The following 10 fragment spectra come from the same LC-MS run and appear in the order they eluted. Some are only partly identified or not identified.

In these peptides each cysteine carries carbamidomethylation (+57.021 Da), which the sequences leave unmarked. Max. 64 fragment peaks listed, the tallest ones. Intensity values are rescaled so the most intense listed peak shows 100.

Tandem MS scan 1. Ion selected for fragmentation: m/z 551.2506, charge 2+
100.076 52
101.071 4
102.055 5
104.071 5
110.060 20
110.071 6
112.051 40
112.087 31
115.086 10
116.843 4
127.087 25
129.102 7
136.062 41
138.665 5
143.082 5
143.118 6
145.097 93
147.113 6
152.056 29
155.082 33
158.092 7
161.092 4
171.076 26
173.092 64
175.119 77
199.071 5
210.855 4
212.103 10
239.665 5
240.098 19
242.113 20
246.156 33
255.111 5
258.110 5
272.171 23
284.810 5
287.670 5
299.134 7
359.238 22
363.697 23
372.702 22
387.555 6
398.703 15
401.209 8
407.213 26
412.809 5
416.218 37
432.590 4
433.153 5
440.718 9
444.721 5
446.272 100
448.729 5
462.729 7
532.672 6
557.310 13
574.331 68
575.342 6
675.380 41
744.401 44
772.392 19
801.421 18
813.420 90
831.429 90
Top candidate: ATSS(ph)TQSLAR (prob. 98%)
PTMs: phosphorylation on S4
Source protein: Nuclear mitotic apparatus protein 1 (NUMA1, Q14980)
Fragment assignments: 101.071 imm Q, 112.087 imm R-17, 145.097 a2, 155.082 b2-18, 158.092 y1-17, 173.092 b2, 175.119 y1, 242.113 b3-18, 246.156 y2, 287.670 y5^2, 359.238 y3, 372.702 y7-98^2, 416.218 y8-98^2, 446.272 y4, 557.310 y5-17, 574.331 y5, 675.380 y6, 744.401 y7-98, 831.429 y8-98

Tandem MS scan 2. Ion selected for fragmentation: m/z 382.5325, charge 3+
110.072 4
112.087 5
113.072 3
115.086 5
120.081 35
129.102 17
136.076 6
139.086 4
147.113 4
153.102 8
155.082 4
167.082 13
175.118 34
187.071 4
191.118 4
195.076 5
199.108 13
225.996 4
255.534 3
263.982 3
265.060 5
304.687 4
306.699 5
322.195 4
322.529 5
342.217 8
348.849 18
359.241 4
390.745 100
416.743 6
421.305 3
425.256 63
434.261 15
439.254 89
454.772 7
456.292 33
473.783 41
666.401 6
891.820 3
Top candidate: TPS(ph)PARPALR (prob. 99%)
PTMs: phosphorylation on S3
Source protein: DNA replication factor Cdt1 (CDT1, Q9H211)
Fragment assignments: 112.087 imm R-17, 175.118 y1, 199.108 b2, 265.060 internal PS(ph), 306.699 y5^2, 342.217 y6^2, 348.849 y9^3, 359.241 y3, 390.745 y7^2, 425.256 y8-98^2, 456.292 y4, 473.783 y9-98^2, 666.401 y6-17

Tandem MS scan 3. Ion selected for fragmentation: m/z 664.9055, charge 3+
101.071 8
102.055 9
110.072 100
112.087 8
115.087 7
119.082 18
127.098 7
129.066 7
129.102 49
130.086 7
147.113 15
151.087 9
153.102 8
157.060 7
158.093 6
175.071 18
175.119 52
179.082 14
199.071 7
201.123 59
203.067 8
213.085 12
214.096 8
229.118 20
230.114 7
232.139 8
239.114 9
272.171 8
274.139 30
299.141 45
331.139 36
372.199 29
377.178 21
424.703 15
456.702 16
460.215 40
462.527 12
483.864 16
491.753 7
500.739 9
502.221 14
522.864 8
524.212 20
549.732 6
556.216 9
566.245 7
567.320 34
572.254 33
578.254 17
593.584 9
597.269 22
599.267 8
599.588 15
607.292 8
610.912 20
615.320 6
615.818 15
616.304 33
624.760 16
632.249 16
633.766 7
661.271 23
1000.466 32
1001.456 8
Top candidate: DLTHSDSES(ph)S(ph)LHM(ox)SDR (prob. 20%); DLTHS(ph)DSES(ph)SLHM(ox)SDR (prob. 10%); DLTHSDS(ph)ES(ph)SLHM(ox)SDR (prob. 10%); DLTHS(ph)DS(ph)ESSLHM(ox)SDR (prob. 10%); none of these (prob. 50%)
Positional isomers that this scan does not fully resolve.
Fragment assignments, assuming the first: 102.055 imm E, 110.072 imm H, 112.087 imm R-17, 158.093 y1-17, 175.119 y1, 201.123 a2, 229.118 b2, 299.141 y5-64^2, 331.139 y5^2, 377.178 y3, 460.215 y4-64, 524.212 y4, 597.269 y5-64, 632.249 precursor-98^3, 661.271 y5

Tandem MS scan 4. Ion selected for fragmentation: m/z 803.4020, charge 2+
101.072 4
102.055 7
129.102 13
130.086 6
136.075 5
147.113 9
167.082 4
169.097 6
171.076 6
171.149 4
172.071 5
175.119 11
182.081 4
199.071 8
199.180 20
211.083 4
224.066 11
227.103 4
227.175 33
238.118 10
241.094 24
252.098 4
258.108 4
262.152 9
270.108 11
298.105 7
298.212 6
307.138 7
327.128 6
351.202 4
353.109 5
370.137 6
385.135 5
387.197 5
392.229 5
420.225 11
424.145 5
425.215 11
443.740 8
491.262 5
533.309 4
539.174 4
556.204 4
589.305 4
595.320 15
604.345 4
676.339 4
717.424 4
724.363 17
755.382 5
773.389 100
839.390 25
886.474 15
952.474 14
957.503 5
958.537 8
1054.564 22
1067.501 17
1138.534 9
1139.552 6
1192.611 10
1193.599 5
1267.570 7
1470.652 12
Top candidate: LLASS(ph)PALPSSGAQAR (prob. 70%); LLAS(ph)SPALPSSGAQAR (prob. 25%)
Positional isomers that this scan does not fully resolve.
Source protein: G2 and S phase-expressed protein 1 (GTSE1, Q9NYZ3)
Fragment assignments, assuming the first: 101.072 imm Q, 175.119 y1, 199.180 a2, 227.175 b2, 298.212 b3, 387.197 y8^2, 443.740 y9^2, 589.305 y6, 676.339 y7, 755.382 y8-18, 773.389 y8, 886.474 y9, 957.503 y10, 1054.564 y11

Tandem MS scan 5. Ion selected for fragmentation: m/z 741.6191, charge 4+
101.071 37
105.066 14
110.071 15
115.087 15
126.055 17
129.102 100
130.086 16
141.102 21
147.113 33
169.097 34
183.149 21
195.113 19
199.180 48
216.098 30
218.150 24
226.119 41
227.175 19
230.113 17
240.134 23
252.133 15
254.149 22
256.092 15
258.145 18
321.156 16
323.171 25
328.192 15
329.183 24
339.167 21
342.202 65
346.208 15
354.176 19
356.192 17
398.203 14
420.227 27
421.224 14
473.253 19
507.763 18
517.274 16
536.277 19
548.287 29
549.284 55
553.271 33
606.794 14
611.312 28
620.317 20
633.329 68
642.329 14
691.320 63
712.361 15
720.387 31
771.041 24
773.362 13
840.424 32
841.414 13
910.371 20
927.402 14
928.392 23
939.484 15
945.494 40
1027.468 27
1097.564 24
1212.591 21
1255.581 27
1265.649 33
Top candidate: KQEGPATQVDSAVGTLPATS(ph)PQSTSVQAK (prob. 85%); none of these (prob. 15%)
PTMs: phosphorylation on S20
Source protein: Isoform 6 of Treacle protein (TCOF1, Q13428-6)
Fragment assignments: 101.071 imm Q, 129.102 y1-18, 130.086 y1-17, 147.113 y1, 218.150 y2, 226.119 internal GPA, 240.134 b2-17, 258.145 y5-17^2, 329.183 y3-17, 346.208 y3, 398.203 internal PATQ, 473.253 y9^2, 507.763 y10-98^2, 606.794 b12^2, 611.312 b6, 642.329 y13-98^2, 691.320 y13^2, 712.361 b7, 720.387 y7, 840.424 b8, 939.484 b9, 945.494 y9, 1212.591 b12

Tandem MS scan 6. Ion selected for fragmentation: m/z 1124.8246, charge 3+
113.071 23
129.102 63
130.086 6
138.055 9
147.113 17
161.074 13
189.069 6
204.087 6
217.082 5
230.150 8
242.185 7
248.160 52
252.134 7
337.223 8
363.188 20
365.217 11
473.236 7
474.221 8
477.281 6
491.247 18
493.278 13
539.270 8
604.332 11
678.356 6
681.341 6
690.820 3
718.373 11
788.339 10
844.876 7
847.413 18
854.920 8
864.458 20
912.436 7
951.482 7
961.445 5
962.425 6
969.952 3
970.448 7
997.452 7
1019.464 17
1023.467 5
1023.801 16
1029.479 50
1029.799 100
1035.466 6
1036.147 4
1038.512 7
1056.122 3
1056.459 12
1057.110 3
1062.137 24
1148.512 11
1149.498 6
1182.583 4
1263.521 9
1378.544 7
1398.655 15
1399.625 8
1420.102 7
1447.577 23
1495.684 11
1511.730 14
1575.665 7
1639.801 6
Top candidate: GMPPGLQGQSVSSGSSEIKS(ph)DDEGDENLQDTK (prob. 98%)
PTMs: phosphorylation on S20
Source protein: Transcription factor 4 (TCF4, P15884)
Fragment assignments: 129.102 y1-18, 130.086 y1-17, 147.113 y1, 161.074 a2, 189.069 b2, 230.150 y2-18, 248.160 y2, 252.134 internal PPG, 363.188 y3, 365.217 internal PPGL, 473.236 y4-18, 474.221 y4-17, 491.247 y4, 493.278 internal PPGLQ, 604.332 y5, 681.341 b7, 718.373 y6, 788.339 y14-98^2, 844.876 y15-98^2, 847.413 y7, 962.425 y8, 1019.464 y9, 1062.137 y30^3, 1148.512 y10, 1263.521 y11, 1378.544 y12, 1447.577 y13-98, 1575.665 y14-98

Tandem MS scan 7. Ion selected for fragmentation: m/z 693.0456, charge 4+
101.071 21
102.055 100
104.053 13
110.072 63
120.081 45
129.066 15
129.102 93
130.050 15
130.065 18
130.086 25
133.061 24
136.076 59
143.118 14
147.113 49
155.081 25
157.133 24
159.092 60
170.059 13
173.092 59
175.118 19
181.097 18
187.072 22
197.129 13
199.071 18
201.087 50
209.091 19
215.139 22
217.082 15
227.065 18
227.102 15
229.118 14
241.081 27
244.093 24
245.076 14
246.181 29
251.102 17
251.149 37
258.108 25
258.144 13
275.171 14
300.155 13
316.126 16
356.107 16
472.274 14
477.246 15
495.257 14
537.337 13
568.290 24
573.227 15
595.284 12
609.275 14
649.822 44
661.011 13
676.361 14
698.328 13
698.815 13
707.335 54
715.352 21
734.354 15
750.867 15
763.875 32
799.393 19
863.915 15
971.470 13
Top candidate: AEGEWEDQEALDYFS(ph)DKESGKQK (prob. 95%)
PTMs: phosphorylation on S15
Source protein: Bcl-2-associated transcription factor 1 (BCLAF1, Q9NYF8)
Fragment assignments: 101.071 imm Q, 102.055 imm E, 120.081 imm F, 129.102 y1-18, 130.086 y1-17, 136.076 imm Y, 147.113 y1, 159.092 imm W, 173.092 a2, 201.087 b2, 258.108 b3, 258.144 y2-17, 275.171 y2, 300.155 internal ALD, 568.290 y10-98^2, 573.227 b5, 649.822 y11-98^2, 676.361 y6, 698.815 y11^2, 707.335 y12-98^2, 763.875 y13-98^2, 799.393 y14-98^2, 863.915 y15-98^2

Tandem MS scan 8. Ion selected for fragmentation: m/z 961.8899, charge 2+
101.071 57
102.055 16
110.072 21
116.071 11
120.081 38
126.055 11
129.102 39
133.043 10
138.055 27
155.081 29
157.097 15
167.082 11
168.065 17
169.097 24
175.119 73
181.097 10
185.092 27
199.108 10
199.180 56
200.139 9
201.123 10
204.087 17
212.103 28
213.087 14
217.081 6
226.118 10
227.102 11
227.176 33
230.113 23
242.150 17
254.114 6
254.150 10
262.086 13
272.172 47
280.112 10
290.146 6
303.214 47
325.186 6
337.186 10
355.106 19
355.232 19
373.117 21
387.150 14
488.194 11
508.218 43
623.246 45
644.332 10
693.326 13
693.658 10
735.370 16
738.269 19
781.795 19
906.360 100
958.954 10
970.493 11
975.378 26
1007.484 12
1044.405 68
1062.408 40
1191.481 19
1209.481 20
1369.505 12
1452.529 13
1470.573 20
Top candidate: LLQTCFSS(ph)PADDSMDR (prob. 99%)
PTMs: phosphorylation on S8
Source protein: Hsp70-binding protein 1 (HSPBP1, Q9NZL4)
Fragment assignments: 101.071 imm Q, 120.081 imm F, 133.043 imm C(cam), 175.119 y1, 199.180 a2, 227.176 b2, 290.146 y2, 355.232 b3, 488.194 y9-98^2, 508.218 y4, 623.246 y5, 738.269 y6, 906.360 y8, 975.378 y9-98, 1062.408 y10-98, 1209.481 y11-98, 1369.505 y12-98, 1470.573 y13-98

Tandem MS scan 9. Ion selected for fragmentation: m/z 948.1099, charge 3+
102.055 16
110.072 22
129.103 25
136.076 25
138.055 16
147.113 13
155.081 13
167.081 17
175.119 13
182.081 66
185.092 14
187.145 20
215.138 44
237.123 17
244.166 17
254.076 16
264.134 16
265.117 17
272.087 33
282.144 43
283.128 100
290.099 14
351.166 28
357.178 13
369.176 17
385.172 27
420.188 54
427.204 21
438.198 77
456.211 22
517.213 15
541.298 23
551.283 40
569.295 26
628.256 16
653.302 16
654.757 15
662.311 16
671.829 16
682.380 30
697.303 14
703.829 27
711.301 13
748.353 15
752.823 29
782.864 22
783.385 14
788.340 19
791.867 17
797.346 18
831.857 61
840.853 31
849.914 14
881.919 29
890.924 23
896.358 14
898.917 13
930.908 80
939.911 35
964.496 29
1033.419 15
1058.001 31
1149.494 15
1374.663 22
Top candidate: RSNS(ph)SGNLHM(ox)AGLTASPTPPSSSIITY (prob. 40%); RS(ph)NSSGNLHM(ox)AGLTASPTPPSSSIITY (prob. 35%); RSNSS(ph)GNLHM(ox)AGLTASPTPPSSSIITY (prob. 15%)
Positional isomers that this scan does not fully resolve.
Source protein: Serine/threonine-protein kinase tousled-like 1 (TLK1, Q9UKI8)
Fragment assignments, assuming the first: 110.072 imm H, 136.076 imm Y, 167.081 internal SP-18, 182.081 y1, 185.092 internal SP, 187.145 internal LT-28, 215.138 internal LT, 264.134 internal PPS-18, 265.117 y2-18, 282.144 internal PPS, 283.128 y2, 357.178 internal TASP, 369.176 internal PPSS, 427.204 b4-98, 456.211 internal PPSSS, 517.213 b9^2, 569.295 internal PPSSSI, 654.757 b12^2, 662.311 b13-98^2, 711.301 b13^2, 748.353 b15-98^2, 752.823 b14-18^2, 788.340 b15-18^2, 791.867 b16-98^2, 797.346 b15^2, 831.857 b16-18^2, 840.853 b16^2, 890.924 b18-98^2, 896.358 b8, 930.908 b18-18^2, 939.911 b18^2, 964.496 y9, 1033.419 b9

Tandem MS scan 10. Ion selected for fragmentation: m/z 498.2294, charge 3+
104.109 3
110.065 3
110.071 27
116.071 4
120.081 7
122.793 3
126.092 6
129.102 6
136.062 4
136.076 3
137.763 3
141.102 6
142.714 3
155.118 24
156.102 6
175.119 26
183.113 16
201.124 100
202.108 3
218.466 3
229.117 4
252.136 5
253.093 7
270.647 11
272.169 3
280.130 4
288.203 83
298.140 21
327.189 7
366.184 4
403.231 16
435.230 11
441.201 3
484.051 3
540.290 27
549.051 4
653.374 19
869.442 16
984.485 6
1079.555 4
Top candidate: DIS(ph)LDSELHDLR (prob. 99%)
PTMs: phosphorylation on S3
Source protein: Thyroid receptor-interacting protein 11 (TRIP11, Q15643)
Fragment assignments: 110.071 imm H, 175.119 y1, 201.124 a2, 229.117 b2, 253.093 internal HD, 270.647 y4^2, 288.203 y2, 298.140 b3-98, 327.189 y5^2, 403.231 y3, 435.230 y7^2, 540.290 y4, 653.374 y5, 869.442 y7, 984.485 y8, 1079.555 y9-18

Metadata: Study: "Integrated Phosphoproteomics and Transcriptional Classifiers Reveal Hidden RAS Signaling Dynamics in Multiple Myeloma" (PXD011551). The specimen is from Homo sapiens. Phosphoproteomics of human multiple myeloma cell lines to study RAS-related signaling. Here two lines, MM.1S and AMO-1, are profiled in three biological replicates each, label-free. Conditions of this sample: health: multiple myeloma; strain: AMO-1; extract: phosphopeptide enrichment (Fe3+-IMAC). Proteolytic enzyme: trypsin. MS2 spectra: HCD, acquired on Q Exactive Plus.